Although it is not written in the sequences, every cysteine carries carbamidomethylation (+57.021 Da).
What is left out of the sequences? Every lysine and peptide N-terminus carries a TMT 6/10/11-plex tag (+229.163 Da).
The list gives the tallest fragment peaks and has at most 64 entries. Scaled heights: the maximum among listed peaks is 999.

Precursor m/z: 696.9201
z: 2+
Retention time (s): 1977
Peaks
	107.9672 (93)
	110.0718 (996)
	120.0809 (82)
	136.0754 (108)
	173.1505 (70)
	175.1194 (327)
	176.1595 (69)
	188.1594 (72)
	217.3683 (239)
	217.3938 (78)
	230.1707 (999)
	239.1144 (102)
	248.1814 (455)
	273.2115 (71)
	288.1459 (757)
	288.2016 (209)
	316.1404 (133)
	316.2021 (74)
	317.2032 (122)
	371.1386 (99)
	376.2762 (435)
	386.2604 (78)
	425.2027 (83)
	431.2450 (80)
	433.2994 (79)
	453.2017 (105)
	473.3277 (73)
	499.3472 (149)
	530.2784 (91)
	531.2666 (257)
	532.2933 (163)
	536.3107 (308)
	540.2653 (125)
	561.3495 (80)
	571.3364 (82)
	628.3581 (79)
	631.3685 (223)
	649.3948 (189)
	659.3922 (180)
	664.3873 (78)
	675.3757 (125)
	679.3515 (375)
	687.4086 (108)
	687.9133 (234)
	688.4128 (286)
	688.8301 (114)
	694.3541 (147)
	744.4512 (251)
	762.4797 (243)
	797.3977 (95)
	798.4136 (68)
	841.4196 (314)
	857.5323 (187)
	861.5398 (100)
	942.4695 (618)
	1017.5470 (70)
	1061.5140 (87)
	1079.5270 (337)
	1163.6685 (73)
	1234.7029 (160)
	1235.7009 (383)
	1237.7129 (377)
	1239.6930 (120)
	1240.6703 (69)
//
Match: SNTVLICK (confidence 0.99)
Modifications: only the fixed ones | Calculated monoisotopic mass: 1391.8212 Da | Intensity explained: 30% | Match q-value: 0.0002 | Species: Rattus norvegicus | Measured neutral mass: 1391.826 Da | Residues whose order the peaks leave open: none
Fragment ions:
- 230.17: whole tag
- 376.28: y1
- 536.31: y2
- 688.41: precursor-17(2+)
- 744.45: b5
- 762.48: y4
- 687.91: precursor-18(2+)
- 631.37: b4
- 649.39: y3
- 857.53: b6
- 532.29: b3
- 317.20: b1
- 861.54: y5
- 431.25: b2
- 1017.55: b7

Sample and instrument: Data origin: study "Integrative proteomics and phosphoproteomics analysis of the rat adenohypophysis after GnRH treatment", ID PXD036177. Sample from Rattus norvegicus. Experimental condition: material: adenohypophysis; multiplexed conditions: negative control and GnRH (gonadorelin) treated. Proteolytic enzyme: trypsin. The instrument was Q Exactive HF, and the fragmentation method was HCD.